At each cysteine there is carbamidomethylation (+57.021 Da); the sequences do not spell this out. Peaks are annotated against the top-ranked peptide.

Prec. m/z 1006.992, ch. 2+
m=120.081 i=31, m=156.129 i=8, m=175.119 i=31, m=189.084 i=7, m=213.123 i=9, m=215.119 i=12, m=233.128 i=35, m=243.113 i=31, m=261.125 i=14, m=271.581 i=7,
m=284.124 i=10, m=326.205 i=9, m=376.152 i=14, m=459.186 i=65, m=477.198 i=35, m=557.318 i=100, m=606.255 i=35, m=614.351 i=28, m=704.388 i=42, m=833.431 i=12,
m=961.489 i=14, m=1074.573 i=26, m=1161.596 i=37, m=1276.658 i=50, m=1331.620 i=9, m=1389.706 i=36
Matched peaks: immonium F at 120.081; y1+ at 175.119; a2+ at 233.128; b2-H2O+ at 243.113; b2+ at 261.125; b3+ at 376.152; b4-H2O+ at 459.186; b4+ at 477.198; y4+ at 557.318; b5-H2O+ at 606.255; y5+ at 704.388; y6+ at 833.431; y7+ at 961.489; y8+ at 1074.573; y9+ at 1161.596; y11+ at 1389.706
Suggested sequence: [Acetyl]-AFDTFLDSLQEFPWVR, probability 90%
Modifications: acetylation on the N-terminus | Elemental formula: C96H133N21O27 | Calculated mass: 2011.9680 Da | Share of listed intensity explained: 79% | Observed mass: 2011.969 Da | Order not fixed by the main ion series: A1-F2, L6-D7, P13-V15

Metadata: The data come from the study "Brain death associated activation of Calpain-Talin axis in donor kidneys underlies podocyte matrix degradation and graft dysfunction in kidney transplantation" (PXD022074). Organism: Homo sapiens. Conditions of this sample: run type: fraction series; material: kidney cortex biopsy, pooled; fraction: gel slice 20. enzyme=trypsin. The mass spectrometer was Q Exactive HF.